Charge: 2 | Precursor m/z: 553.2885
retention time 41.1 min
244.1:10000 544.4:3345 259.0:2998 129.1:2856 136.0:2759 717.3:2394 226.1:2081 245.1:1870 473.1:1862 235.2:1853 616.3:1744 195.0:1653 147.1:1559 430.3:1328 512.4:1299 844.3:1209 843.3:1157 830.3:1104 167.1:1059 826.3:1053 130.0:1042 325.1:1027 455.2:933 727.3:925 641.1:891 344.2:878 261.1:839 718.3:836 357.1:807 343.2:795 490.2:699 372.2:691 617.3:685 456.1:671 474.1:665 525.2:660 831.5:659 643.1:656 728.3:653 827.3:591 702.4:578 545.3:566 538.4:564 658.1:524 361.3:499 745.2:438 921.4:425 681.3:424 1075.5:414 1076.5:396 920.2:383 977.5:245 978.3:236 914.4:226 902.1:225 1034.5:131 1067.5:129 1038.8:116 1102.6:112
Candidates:
  QM(ox)ITWSVPK (prob. 99%)
Precursor mass error: -1.2 ppm | Matched intensity: 59% | Bond coverage: 8 of 8 | Measured neutral mass: 1104.562 Da
Ion assignments: y2 (244.1), precursor-H2O^2 (544.4), b2-NH3 (259.0), y1-H2O (129.1), y6 (717.3), y2-H2O (226.1), b4-NH3 (473.1), y5 (616.3), y1 (147.1), y4 (430.3), b7-H2O (844.3), y7 (830.3), y3-H2O (325.1), y6 M+1 (718.3), y3 (343.2), b4 (490.2), b3-NH3 (372.2), y5 M+1 (617.3), b4-NH3 M+1 (474.1), y7 M+1 (831.5), a3 (361.3), b6-H2O (745.2), y8 (977.5)

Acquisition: This one is from Xenopus laevis. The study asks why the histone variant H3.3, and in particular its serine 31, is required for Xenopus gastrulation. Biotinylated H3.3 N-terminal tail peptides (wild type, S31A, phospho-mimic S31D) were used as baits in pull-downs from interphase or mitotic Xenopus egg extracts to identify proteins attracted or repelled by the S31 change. Conditions of this sample: material: egg extract; extract: biotinylated H3.3 N-terminal tail peptide pull-down, streptavidin beads. The proteins underwent trypsin digestion. Setup: Orbitrap Fusion, HCD. Fragment masses are of low resolution, good to about 0.5 m/z.